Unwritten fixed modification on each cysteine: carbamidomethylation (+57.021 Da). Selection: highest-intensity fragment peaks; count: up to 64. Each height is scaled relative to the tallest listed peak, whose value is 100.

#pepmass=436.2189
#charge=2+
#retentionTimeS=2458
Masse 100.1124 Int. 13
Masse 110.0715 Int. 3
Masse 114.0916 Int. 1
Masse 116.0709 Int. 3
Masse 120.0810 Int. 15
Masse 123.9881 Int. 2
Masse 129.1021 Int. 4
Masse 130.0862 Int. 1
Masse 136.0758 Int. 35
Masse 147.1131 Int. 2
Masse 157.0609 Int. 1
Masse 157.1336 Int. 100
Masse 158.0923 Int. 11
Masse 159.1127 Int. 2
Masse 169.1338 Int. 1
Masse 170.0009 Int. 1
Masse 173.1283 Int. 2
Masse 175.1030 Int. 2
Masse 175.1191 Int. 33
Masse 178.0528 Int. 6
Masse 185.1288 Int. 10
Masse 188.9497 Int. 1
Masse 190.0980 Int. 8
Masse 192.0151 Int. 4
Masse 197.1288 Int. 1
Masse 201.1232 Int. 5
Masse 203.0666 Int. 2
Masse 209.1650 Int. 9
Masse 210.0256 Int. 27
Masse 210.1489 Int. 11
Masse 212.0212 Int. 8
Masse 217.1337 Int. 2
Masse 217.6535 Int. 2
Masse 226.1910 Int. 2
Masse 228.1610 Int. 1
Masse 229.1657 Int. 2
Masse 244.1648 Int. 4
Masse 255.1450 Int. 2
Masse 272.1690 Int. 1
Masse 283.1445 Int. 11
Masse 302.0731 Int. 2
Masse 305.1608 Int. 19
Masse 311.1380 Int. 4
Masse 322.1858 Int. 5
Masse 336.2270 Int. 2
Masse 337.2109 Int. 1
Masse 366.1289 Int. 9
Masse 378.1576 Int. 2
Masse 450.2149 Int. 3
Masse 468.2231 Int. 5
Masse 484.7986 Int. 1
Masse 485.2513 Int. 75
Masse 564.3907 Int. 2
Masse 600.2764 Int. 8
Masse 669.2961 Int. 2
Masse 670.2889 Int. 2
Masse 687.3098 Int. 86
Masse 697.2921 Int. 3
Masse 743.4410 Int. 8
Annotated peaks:
120.0810,Imm-F
136.0758,Imm-Y
157.1336,a2
158.0923,y1-NH3
173.1283,int. IS-CO
175.1191,y1
185.1288,b2
201.1232,int. IS
203.0666,int. SD
244.1648,a3
283.1445,int. YF-CO
305.1608,y2-NH3
311.1380,int. YF
322.1858,y2
366.1289,int. SDY
468.2231,y3-NH3
485.2513,y3
600.2764,y4
669.2961,y5-H2O
670.2889,y5-NH3
687.3098,y5
Call: AISDYFR (prob. 0.99)
Formula: C40H58N10O12 | Theoretical neutral mass: 870.4236 Da | Bonds covered: 5 of 6 | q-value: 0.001 | Measured neutral mass: 870.423 Da | Peptide ends: one end was not made by the enzyme | Stretches of unproven order: A1-I2

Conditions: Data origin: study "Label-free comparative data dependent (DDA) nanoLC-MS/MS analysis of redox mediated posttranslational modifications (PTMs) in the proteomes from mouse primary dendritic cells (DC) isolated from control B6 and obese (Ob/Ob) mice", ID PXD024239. The sample was obtained from Mus musculus. The peptides result from digestion with trypsin. What were the spectra measured on? Q Exactive HF.